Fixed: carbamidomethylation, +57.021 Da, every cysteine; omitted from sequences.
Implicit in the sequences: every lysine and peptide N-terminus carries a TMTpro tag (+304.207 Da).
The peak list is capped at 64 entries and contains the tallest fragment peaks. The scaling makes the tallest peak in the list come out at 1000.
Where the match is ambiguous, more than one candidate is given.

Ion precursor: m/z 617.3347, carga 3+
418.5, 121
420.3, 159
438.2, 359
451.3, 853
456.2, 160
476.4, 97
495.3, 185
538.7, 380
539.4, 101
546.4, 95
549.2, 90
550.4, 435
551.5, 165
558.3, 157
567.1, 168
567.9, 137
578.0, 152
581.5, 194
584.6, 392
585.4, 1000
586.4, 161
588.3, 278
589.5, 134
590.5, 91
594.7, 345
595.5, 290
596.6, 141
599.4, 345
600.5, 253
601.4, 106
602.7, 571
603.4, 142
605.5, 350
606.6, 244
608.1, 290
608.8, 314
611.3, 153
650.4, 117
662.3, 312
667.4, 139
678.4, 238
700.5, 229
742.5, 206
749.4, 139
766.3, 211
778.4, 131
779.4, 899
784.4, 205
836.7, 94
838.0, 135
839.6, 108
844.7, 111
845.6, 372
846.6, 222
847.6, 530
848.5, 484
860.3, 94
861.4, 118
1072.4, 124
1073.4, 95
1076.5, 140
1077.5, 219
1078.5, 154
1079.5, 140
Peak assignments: 451.3 [y1+] | 495.3 [y6++] | 588.3 [y2+] | 589.5 [y2+ isotope] | 594.7 [y8++] | 662.3 [b3+] | 861.4 [b5+]
Candidate peptides:
1. IEDAQGNTEHK | 90%
Backbone bonds with an ion: 4 of 10 | Measured neutral mass: 1848.982 Da | Order not shown by the fragments: I1-D3, A4-Q5, G6-E9

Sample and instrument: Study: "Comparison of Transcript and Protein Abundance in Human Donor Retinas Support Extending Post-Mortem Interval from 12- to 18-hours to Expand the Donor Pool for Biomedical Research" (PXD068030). This sample is of Homo sapiens origin. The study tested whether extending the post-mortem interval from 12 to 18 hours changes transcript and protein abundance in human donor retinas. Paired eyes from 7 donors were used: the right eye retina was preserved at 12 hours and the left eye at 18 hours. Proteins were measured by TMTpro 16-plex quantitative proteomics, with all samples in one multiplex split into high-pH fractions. Experimental condition: material: retina (macular punch inferior to fovea); mixed in multiplex: post-mortem interval 12 h and 18 h, 7 donors; fraction: high pH fraction 20% acetonitrile. Peptides were produced with trypsin as the protease. Setup: Orbitrap Eclipse, CID. Expect fragment mass errors of up to 0.5 m/z.